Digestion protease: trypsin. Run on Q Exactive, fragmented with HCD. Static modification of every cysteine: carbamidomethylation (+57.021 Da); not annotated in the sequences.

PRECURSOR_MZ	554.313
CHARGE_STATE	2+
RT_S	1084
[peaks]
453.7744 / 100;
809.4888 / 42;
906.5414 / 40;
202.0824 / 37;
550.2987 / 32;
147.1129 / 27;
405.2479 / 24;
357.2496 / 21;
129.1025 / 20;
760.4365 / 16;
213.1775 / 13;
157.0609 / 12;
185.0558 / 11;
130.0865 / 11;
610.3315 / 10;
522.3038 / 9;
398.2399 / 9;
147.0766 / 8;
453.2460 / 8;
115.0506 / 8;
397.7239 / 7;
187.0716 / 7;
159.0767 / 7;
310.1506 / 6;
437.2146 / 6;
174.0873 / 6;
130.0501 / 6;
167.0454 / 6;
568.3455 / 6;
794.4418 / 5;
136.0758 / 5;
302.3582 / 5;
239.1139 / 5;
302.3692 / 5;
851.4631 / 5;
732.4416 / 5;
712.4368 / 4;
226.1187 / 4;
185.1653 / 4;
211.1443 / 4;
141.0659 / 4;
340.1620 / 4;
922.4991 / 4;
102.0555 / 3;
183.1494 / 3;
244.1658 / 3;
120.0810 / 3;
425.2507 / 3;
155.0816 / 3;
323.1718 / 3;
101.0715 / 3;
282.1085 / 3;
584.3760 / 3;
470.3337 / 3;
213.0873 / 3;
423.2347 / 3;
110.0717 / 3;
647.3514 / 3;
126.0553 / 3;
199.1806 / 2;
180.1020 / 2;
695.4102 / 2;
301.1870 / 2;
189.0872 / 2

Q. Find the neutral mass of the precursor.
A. The m/z less the proton mass (1.00728), all multiplied by 2, is 1106.611 Da.

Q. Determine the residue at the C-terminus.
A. K = lysine.

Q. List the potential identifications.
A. SNPPQNIPIK
Confidence in the match: 0.99

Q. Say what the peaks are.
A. 453.77: y8²⁺; 809.49: y7; 906.54: y8; 202.08: b2; 550.30: int. PPQNI; 147.11: y1; 405.25: y7²⁺; 357.25: y3; 129.10: y1-H2O; 185.06: b2-NH3; 130.09: y1-NH3; 453.25: int. PQNI; 437.21: int. NPPQ; 174.09: a2; 712.44: y6; 226.12: int. PQ; 211.14: int. IP; 340.16: int. PQN; 183.15: int. IP-CO; 323.17: int. PPQ; 101.07: imm(Q); 282.11: b3-NH3; 584.38: y5; 470.33: y4; 647.35: int. PPQNIP; 695.41: y6-NH3

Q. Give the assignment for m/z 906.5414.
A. You are looking at y8 at m/z 906.5414, which corresponds to the last 8 residues (PPQNIPIK), charge 1+.

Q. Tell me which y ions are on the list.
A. y1, y3, y4, y5, y6, y7 and y8.

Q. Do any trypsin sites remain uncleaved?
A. No missed sites.

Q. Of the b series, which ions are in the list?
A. b2.